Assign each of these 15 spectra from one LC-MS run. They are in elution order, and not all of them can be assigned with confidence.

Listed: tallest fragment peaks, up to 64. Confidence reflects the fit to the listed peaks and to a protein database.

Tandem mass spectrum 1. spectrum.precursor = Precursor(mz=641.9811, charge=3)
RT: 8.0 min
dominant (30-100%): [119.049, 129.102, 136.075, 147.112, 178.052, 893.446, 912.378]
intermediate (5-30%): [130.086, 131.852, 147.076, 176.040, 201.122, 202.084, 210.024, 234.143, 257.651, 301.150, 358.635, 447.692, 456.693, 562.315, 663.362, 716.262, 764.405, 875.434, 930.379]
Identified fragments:
147.112  y1 +K
234.143  y2 +S
562.315  y5 +TQV
663.362  y6 +T
764.405  y7 +T
893.446  y8 +E
716.262  b6
358.635  b6^2
129.102  y1-18
130.086  y1-17
875.434  y8-18
912.378  b8-18
456.693  b8-18^2
201.122  internal TV
Top candidate: TM(+15.99)THNDLTVETTTQVSK at M+2, probability 0.90

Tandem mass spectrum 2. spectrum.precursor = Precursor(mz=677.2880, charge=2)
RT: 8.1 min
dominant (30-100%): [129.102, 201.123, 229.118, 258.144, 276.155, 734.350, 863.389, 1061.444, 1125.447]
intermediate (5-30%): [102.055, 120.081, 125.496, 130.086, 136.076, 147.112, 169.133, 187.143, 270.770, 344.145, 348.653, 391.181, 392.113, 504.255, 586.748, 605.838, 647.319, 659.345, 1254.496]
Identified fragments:
147.112  y1 +K
276.155  y2 +E
391.181  y3 +D
504.255  y4 +L
647.319  y5 +E(+14.02)
734.350  y6 +S
863.389  y7 +E
1125.447  y9 +DM(+15.99)
1254.496  y10 +E
229.118  b2 +VE
344.145  b3 +D
129.102  y1-18
130.086  y1-17
258.144  y2-18
201.123  a2
102.055  imm(E)
Top candidate: VEDM(+15.99)ESE(+14.02)LDEK, probability 0.90

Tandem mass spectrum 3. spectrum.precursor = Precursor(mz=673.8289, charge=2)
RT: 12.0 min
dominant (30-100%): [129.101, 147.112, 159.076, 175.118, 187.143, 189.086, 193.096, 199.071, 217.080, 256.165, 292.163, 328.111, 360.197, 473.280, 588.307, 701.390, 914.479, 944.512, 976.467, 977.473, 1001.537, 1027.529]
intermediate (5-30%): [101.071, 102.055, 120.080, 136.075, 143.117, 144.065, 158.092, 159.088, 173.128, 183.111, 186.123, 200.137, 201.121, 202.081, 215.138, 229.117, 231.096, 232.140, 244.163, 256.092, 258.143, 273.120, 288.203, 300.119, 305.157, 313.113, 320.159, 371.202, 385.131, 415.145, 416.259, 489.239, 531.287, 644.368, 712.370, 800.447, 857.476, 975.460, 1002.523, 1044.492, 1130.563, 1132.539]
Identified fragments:
175.118  y1 +R
416.259  y3 +LQ
588.307  y4 +D(+57.02)
701.390  y5 +L
800.447  y6 +V
1001.537  y8 +SN
1130.563  y9 +E
217.080  b2 +DT
1044.492  b9
158.092  y1-17
199.071  b2-18
328.111  b3-18
415.145  b4-18
189.086  a2
101.071  imm(Q)
102.055  imm(E)
Top candidate: DTESNVLD(+57.02)LQR, probability 0.50

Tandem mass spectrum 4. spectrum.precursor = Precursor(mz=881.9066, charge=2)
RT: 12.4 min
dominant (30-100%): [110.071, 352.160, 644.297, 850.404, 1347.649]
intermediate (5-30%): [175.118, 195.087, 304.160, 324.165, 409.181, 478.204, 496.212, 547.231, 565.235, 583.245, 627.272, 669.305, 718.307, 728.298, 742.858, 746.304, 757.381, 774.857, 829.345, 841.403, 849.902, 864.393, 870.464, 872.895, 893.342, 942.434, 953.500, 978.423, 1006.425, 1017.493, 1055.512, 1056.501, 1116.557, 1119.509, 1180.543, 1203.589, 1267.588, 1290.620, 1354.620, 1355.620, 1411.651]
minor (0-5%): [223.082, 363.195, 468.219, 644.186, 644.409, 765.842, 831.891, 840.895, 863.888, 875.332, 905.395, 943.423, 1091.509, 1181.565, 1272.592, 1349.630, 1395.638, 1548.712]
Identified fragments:
175.118  y1 +R
304.160  y2 +E
644.297  y5 +PNE
757.381  y6 +L
870.464  y7 +L
1017.493  y8 +M(+15.99)
1267.588  y10 +SY
1354.620  y11 +S
1411.651  y12 +G
1548.712  y13 +H
774.857  y13^2
352.160  b3 +(+27.99)-SVH
409.181  b4 +G
496.212  b5 +S
583.245  b6 +S
746.304  b7 +Y
893.342  b8 +M(+15.99)
1006.425  b9 +L
1119.509  b10 +L
627.272  y5-17
953.500  y8-64
1116.557  y9-64
1203.589  y10-64
1290.620  y11-64
669.305  y11-17^2
1347.649  y12-64
742.858  y13-64^2
478.204  b5-18
565.235  b6-18
728.298  b7-18
829.345  b8-64
875.332  b8-18
942.434  b9-64
1055.512  b10-64
1395.638  b13-64
324.165  a3
468.219  a5
718.307  a7
1091.509  a10
849.902  p-64^2
872.895  p-18^2
195.087  internal HG
110.071  imm(H)
850.404  p-64^2 13C
1355.620  y11 13C
Top candidate: (+27.99)-SVHGSSYM(+15.99)LLPNEER, probability 0.80; alternatively S(+27.99)VHGSSYM(+15.99)LLPNEER, probability 0.10

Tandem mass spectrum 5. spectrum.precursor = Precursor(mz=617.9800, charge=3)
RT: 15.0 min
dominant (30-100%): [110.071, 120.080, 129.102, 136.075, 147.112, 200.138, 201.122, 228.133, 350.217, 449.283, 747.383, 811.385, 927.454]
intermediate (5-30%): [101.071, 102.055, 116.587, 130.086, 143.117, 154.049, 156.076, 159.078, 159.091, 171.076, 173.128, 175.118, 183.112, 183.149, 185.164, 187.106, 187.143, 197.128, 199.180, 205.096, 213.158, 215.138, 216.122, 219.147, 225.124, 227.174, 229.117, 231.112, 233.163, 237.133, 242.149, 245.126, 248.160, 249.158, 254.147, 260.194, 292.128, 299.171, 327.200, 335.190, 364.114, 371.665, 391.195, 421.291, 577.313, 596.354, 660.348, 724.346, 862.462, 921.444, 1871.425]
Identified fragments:
147.112  y1 +K
248.160  y2 +T
335.190  y3 +S
577.313  y5 +EL
724.346  y6 +M(+15.99)
811.385  y7 +S
213.158  b2 +VI
350.217  b3 +H
449.283  b4 +V
596.354  b5 +F
927.454  b8 +SED
129.102  y1-18
130.086  y1-17
159.091  y3-18^2
660.348  y6-64
747.383  y7-64
185.164  a2
421.291  a4
364.114  internal SM(+15.99)E
102.055  imm(E)
110.071  imm(H)
120.080  imm(F)
Top candidate: VIHVFSEDISM(+15.99)ELSTK at M+1, probability 0.99

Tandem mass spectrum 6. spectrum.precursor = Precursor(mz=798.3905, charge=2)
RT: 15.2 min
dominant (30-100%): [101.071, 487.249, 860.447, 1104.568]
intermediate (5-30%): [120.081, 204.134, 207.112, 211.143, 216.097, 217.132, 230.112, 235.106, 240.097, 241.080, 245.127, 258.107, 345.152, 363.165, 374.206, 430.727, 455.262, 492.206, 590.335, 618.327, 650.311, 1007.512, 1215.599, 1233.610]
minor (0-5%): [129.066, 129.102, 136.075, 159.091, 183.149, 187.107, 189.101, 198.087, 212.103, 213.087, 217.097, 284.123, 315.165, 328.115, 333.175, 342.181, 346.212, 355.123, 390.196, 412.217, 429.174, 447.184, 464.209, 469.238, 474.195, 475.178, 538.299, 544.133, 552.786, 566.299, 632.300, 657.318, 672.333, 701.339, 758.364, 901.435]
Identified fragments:
204.134  y1 +K(+57.02)
333.175  y2 +E
390.196  y3 +G
487.249  y4 +P
650.311  y5 +Y
860.447  y7 +PL
430.727  y7^2
1007.512  y8 +F
1104.568  y9 +P
552.786  y9^2
1233.610  y10 +E
235.106  b2 +FS
363.165  b3 +Q
492.206  b4 +E
187.107  y1-17
315.165  y2-18
469.238  y4-18
632.300  y5-18
1215.599  y10-18
672.333  y11-18^2
217.097  b2-18
345.152  b3-18
474.195  b4-18
475.178  b4-17
207.112  a2
464.209  a4
183.149  internal PL-28
198.087  internal SQ-18
211.143  internal PL
216.097  internal SQ
217.132  internal PF-28
230.112  internal QE-28
240.097  internal QE-18
245.127  internal PF
258.107  internal QE
284.123  internal PGE
342.181  internal PFP
374.206  internal PLY
447.184  internal YPGE
455.262  internal PFPL
618.327  internal PFPLY
657.318  internal PLYPGE
101.071  imm(Q)
120.081  imm(F)
136.075  imm(Y)
Top candidate: FSQEPFPLYPGEK(+57.02), probability 0.40; alternatively FSQEPFPLYPGE(+57.02)K, probability 0.35

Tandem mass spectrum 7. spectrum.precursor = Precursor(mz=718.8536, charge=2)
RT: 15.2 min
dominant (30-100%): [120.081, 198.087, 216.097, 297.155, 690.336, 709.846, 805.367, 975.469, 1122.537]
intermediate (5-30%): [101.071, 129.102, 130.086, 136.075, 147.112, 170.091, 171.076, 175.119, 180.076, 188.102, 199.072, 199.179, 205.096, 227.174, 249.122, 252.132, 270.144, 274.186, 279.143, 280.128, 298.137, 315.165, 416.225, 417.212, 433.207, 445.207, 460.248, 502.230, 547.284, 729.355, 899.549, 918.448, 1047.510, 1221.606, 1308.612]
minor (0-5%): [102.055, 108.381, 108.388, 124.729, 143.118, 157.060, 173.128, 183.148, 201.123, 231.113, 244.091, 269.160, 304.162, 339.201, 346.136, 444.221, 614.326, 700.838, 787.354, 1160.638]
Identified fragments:
175.119  y1 +R
274.186  y2 +V
460.248  y4 +GE
547.284  y5 +S
690.336  y6 +E(+14.02)
805.367  y7 +D
918.448  y8 +L
975.469  y9 +G
1122.537  y10 +F
1221.606  y11 +V
216.097  b2 +QS
315.165  b3 +V
787.354  y7-18
198.087  b2-18
199.072  b2-17
297.155  b3-18
298.137  b3-17
444.221  b4-18
445.207  b4-17
502.230  b5-17
614.326  b6-18
729.355  b7-18
101.071  a1
188.102  a2
709.846  p-18^2
205.096  internal FG
304.162  internal VFG
433.207  internal FGLD
102.055  imm(E)
120.081  imm(F)
Top candidate: QSVFGLDE(+14.02)SGEVR, probability 0.90

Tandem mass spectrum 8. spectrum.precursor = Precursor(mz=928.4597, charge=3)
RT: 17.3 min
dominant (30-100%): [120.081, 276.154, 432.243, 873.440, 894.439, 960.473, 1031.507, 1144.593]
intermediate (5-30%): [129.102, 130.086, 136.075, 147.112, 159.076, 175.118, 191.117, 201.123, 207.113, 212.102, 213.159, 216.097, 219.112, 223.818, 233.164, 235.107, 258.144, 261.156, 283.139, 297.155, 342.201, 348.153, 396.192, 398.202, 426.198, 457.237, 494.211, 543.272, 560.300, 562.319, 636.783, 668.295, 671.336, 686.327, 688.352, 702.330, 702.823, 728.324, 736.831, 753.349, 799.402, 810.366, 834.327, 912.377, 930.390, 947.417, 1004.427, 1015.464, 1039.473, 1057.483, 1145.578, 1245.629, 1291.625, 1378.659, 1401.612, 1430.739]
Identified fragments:
147.112  y1 +K
276.154  y2 +E
432.243  y4 +GV
560.300  y5 +Q
688.352  y6 +Q
873.440  y8 +GQ
960.473  y9 +S
1031.507  y10 +A
1144.593  y11 +L
219.112  b2 +AF
348.153  b3 +E
834.327  b9
947.417  b10 +I
129.102  y1-18
130.086  y1-17
258.144  y2-18
543.272  y5-17
671.336  y6-17
930.390  b10-17
191.117  a2
159.076  internal AS
201.123  internal SI
207.113  internal SF-28
216.097  internal TN
235.107  internal SF
120.081  imm(F)
Top candidate: AFEGNGGNSIGATNLSFLASGQQQGVEK at M+2, probability 0.90

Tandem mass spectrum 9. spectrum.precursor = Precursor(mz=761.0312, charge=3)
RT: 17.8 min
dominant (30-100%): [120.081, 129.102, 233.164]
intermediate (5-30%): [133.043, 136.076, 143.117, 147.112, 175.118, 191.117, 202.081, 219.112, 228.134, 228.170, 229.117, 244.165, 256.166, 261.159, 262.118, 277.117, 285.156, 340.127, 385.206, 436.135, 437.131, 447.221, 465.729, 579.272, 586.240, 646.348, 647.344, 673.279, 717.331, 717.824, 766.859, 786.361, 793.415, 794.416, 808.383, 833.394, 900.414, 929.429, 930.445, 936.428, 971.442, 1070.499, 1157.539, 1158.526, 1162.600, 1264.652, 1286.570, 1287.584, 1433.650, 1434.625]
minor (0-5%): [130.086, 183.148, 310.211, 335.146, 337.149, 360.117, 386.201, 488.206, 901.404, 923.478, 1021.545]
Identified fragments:
175.118  y1 +R
335.146  y2 +C(+57.02)
586.240  y4 +NH
673.279  y5 +S
337.149  y5^2
786.361  y6 +L
900.414  y7 +N
971.442  y8 +A
1070.499  y9 +V
1157.539  y10 +S
579.272  y10^2
1286.570  y11 +E
1433.650  y12 +F
717.331  y12^2
766.859  y13^2 +V
261.159  b2 +LF
901.404  y16-17^2
233.164  a2
202.081  internal NS
228.134  internal NL
262.118  internal FN
277.117  internal FE
285.156  internal NAV
386.201  internal TNAV
447.221  internal AVFE
120.081  imm(F)
133.043  imm(C(cam))
1287.584  y11 13C
Top candidate: LFNSTNAVFESVANLSNHC(+57.02)R at M+1, probability 0.90

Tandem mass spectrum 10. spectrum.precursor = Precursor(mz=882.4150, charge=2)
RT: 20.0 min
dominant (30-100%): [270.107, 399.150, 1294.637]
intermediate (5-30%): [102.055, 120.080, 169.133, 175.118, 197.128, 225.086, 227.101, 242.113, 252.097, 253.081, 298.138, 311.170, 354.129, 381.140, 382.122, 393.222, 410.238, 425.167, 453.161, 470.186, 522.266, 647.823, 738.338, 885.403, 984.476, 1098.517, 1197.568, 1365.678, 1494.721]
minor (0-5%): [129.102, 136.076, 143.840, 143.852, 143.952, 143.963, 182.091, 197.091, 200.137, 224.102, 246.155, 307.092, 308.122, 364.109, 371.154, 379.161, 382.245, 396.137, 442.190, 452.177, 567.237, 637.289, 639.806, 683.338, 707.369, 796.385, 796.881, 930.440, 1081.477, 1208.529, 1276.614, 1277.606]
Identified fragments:
175.118  y1 +R
246.155  y2 +A
393.222  y3 +F
522.266  y4 +E
637.289  y5 +D
738.338  y6 +T
885.403  y7 +F
984.476  y8 +V
1098.517  y9 +N
1294.637  y11 +PV
647.823  y11^2
1365.678  y12 +A
683.338  y12^2
1494.721  y13 +E
796.385  y14^2 +P
270.107  b2 +D(+57.02)P
399.150  b3 +E
470.186  b4 +A
567.237  b5 +P
1277.606  y11-17
252.097  b2-18
381.140  b3-18
452.177  b4-18
242.113  a2
371.154  a3
442.190  a4
169.133  internal PV-28
197.128  internal PV
227.101  internal PE
298.138  internal PEA
311.170  internal PVN
410.238  internal PVNV
102.055  imm(E)
120.080  imm(F)
796.881  y14^2 13C
Top candidate: D(+57.02)PEAPVNVFTDEFAR, probability 0.80; alternatively (+57.02)-DPEAPVNVFTDEFAR, probability 0.10

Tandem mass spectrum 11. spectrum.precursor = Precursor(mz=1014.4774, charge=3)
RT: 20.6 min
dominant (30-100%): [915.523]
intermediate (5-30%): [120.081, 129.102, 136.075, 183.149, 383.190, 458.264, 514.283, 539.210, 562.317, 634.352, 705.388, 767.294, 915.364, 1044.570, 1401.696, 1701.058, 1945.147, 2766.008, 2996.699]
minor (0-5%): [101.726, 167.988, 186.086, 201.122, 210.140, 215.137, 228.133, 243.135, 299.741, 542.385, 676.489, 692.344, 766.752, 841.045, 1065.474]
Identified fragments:
634.352  y6
705.388  y7 +A
915.523  y9 +PI
458.264  y9^2
1044.570  y10 +E
243.135  b2 +LE
514.283  b5 +GTI
1401.696  y13-18
383.190  b4-18
1065.474  b9-18
215.137  a2
201.122  internal SL
539.210  internal PYYD
767.294  internal PYYDNN
120.081  imm(F)
136.075  imm(Y)
Top candidate: LEGTIYDQYPYYDNNFEPIAGSLTTR at M+1, probability 0.55

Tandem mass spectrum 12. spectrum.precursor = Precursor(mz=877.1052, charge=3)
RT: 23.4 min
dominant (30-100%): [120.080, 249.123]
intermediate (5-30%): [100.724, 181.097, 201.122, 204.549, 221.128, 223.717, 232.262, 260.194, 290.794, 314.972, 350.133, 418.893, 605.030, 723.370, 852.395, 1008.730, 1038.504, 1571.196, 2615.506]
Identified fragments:
260.194  y2 +LK
723.370  y6
852.395  y7 +E
1038.504  y9 +SV
249.123  b2 +TF
221.128  a2
201.122  internal SL
120.080  imm(F)
Top candidate: TFIQ(+0.98)SLDIPTAQFQSVESFNDLK, probability 0.20; alternatively TFIQSLDIPTAQ(+0.98)FQSVESFNDLK, probability 0.20; alternatively TFIQSLDIPTAQFQ(+0.98)SVESFNDLK, probability 0.15

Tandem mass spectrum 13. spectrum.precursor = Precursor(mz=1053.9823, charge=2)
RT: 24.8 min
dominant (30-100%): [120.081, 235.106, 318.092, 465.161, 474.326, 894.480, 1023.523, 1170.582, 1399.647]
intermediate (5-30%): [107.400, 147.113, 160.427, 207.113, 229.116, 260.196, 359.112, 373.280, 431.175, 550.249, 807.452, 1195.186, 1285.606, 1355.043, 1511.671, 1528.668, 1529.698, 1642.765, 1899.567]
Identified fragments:
147.113  y1 +K
260.196  y2 +L
373.280  y3 +L
474.326  y4 +T
807.452  y7 +GFE
894.480  y8 +S
1023.523  y9 +E
1170.582  y10 +F
1285.606  y11 +D
1399.647  y12 +N
235.106  b2 +FS
465.161  b4 +DD
1511.671  y13-17
207.113  a2
229.116  internal DL
318.092  internal SDD
431.175  internal SDDL
120.081  imm(F)
Top candidate: FSDDLENDFESGFETLLK at M+1, probability 0.98

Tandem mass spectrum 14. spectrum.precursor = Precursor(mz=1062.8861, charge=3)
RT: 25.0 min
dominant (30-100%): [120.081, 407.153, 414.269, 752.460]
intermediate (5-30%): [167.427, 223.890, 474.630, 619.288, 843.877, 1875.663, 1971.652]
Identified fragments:
414.269  y4
752.460  y7 +PLQ
407.153  b4
120.081  imm(F)
Top candidate: FGSDIVNTFDIAHYNPTDIISLPLQPLGK at M+1, probability 0.30; alternatively FGSDIVNTFDIAHYN(+0.98)PTDIISLPLQPLGK, probability 0.15; alternatively FGSDIVN(+0.98)TFDIAHYNPTDIISLPLQPLGK, probability 0.15

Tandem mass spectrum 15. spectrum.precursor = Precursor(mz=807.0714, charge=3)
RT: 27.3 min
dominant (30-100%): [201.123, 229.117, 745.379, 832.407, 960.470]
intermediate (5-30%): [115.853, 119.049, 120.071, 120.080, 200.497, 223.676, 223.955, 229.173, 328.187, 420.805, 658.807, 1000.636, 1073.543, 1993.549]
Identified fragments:
745.379  y7
960.470  y9 +QS
1073.543  y10 +I
229.117  b2 +DL
328.187  b3 +V
832.407  b7
201.123  a2
120.080  imm(F)
Top candidate: DLVEN(+0.98)FIGSLQEIQSPSLSGER, probability 0.70; alternatively DLVENFIGSLQ(+0.98)EIQSPSLSGER, probability 0.15

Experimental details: The study's record names Dictyostelium discoideum and Salmonella enterica subsp. enterica serovar Typhimurium str. 14028S. enzyme=trypsin. Spectra from Q Exactive, fragmentation method HCD.